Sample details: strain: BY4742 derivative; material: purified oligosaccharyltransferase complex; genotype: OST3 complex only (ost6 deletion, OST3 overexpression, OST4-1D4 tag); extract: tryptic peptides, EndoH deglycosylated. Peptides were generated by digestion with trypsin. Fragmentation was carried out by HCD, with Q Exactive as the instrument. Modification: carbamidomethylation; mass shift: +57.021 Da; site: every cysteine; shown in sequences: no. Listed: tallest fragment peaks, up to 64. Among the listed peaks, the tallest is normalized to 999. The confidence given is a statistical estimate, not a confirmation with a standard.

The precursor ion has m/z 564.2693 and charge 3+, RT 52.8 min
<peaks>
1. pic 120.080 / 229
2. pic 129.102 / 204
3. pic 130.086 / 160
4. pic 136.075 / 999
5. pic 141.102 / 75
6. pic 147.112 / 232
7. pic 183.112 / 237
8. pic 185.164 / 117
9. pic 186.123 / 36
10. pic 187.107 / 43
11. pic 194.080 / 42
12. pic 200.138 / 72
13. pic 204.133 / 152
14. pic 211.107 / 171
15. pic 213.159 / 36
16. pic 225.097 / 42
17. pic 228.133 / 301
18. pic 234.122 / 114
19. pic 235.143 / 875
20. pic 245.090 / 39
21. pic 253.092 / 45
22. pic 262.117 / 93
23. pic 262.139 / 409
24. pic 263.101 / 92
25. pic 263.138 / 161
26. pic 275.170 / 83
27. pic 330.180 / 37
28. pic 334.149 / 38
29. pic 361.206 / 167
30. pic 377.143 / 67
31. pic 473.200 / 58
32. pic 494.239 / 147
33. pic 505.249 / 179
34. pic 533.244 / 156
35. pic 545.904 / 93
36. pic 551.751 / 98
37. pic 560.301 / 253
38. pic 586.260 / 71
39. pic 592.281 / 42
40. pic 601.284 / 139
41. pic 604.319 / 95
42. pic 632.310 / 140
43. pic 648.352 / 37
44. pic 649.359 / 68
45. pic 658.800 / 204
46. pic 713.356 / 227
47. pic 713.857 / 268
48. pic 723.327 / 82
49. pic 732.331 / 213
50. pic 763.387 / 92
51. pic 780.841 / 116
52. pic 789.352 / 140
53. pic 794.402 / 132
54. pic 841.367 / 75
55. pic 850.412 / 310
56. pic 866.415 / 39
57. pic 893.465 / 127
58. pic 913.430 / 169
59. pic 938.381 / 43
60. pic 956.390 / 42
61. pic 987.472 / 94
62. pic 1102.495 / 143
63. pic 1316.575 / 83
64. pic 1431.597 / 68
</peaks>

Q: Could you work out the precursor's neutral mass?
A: 1689.786 Da, obtained as 3 × (m/z − 1.00728).

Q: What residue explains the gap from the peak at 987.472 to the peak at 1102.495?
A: Observed 115.023, residue mass 115.027, matched to aspartate (D).

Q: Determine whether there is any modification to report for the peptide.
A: Nope.

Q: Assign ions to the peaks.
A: 147.112 -> y1+ +K, 262.139 -> y2+ +D, 361.206 -> y3+ +V, 648.352 -> y6+ +SSL, 763.387 -> y7+ +D, 850.412 -> y8+ +S, 987.472 -> y9+ +H, 494.239 -> y9++, 1102.495 -> y10+ +D, 551.751 -> y10++, 601.284 -> y11++ +V, 658.800 -> y12++ +D, 732.331 -> y13++ +F, 789.352 -> y14++ +N, 228.133 -> b2+ +LN, 129.102 -> y1-H2O+, 130.086 -> y1-NH3+, 592.281 -> y11-H2O++, 723.327 -> y13-H2O++, 780.841 -> y14-NH3++, 211.107 -> b2-NH3+, 473.200 -> b4-NH3+, 200.138 -> a2+, 377.143 -> internal-NFD, 120.080 -> imm F

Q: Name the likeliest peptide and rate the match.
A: LNFDVDHSDSSLVDK [confident]

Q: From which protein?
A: Dolichyl-diphosphooligosaccharide--protein glycosyltransferase subunit SWP1 (SWP1, Q02795), residues 159 to 173.

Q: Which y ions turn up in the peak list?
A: y1, y2, y3, y6, y7, y8, y9, y10, y11, y12, y13 and y14.

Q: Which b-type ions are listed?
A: b2.